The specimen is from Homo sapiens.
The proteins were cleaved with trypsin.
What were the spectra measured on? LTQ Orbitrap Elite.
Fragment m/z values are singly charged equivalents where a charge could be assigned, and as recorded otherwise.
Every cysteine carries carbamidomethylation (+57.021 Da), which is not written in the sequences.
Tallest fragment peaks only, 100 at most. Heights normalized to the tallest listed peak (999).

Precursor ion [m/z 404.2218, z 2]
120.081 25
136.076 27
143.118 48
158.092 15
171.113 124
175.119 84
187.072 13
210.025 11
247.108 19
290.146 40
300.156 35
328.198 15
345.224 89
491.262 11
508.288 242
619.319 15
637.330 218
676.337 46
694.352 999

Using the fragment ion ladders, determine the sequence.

The uncharged mass of the precursor at m/z 404.2218 (2+) is 806.429 Da.

y series, C-terminal residue first, counted from water plus a proton (19.018):
y1 175.119: +156.101 = R
y3 345.224: +170.105 = maybe A + V, or G + L/I; order not shown
y4 508.288: +163.064 = Y
y5 637.330: +129.042 = E
y6 694.352: +57.022 = G
Delta (MH+ - last y): 113.08 = L/I

b ladder, read from the N-terminal end, beginning with a proton (1.007):
b2 171.113: +170.106 = maybe A + V, or G + L/I; order not shown
b3 300.156: +129.043 = E

So far the sequence reads LGEY<170.105>R, with masses in place of the unread parts. I and L are not distinguished.

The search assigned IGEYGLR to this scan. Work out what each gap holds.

GL accounts for the 170.105 gap (calc. 170.106).
Whole peptide: calculated 806.429 Da, measured 806.429.

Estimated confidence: firm, 99%
Ions assigned:
mz,ion
175.12,y1 +R
345.22,y3 +GL
508.29,y4 +Y
637.33,y5 +E
694.35,y6 +G
171.11,b2 +IG
300.16,b3 +E
158.09,y1-NH3
328.20,y3-NH3
491.26,y4-NH3
619.32,y5-H2O
676.34,y6-H2O
143.12,a2
187.07,int GE
136.08,imm Y